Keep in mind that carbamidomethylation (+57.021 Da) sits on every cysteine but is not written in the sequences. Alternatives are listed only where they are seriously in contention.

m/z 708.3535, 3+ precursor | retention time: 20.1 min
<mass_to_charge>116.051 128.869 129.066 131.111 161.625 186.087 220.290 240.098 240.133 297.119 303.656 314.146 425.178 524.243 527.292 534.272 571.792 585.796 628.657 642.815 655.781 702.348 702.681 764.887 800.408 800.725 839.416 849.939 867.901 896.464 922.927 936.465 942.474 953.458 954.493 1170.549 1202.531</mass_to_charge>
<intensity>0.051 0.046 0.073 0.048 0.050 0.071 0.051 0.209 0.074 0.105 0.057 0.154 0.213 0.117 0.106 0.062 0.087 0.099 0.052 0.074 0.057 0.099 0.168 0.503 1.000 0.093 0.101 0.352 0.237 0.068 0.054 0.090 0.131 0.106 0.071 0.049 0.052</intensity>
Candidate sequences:
1. (pyro)-QQGQVAGARGPHGGPSQPTGPR (0.90)
PTMs: cyclisation to pyroglutamate on the N-terminus
Calculated monoisotopic mass: 2122.0416 Da
Intensity explained: 74%
Source protein: Protein bassoon (Bsn, O88737)
Location: 1211-1232
Protein's organism: Mus musculus
Order taken from the database: Q1-Q2, G7-G10, P11-H12, P15-Q17, P18-R22
Peaks accounted for:
- 527.292: y5
- 896.464: y9
- 764.887: y16++
- 800.408: y17++ +A
- 849.939: y18++ +V
- 942.474: y20++ +GQ
- 628.657: y20+++
- 240.098: b2 +(pyro)-QQ
- 297.119: b3 +G
- 425.178: b4 +Q
- 524.243: b5 +V
- 936.465: b10
- 585.796: b12++ +PH
- 642.815: b14++ +GG
- 1170.549: y12-NH3
- 702.348: precursor-H2O+++
- 702.681: precursor-NH3+++
- 129.066: int(AG)
- 186.087: int(QG)
- 314.146: int(QGQ)

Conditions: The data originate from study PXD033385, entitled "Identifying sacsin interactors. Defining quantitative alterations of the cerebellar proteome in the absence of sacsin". The study covers Homo sapiens and Mus musculus. Sample conditions: strain: C57BL/6; material: cerebellum; genotype: Sacs knockout; extract: whole tissue lysate (8 M urea); method: Orbitrap Exploris 480. The protease here was trypsin. Precursors were fragmented using HCD.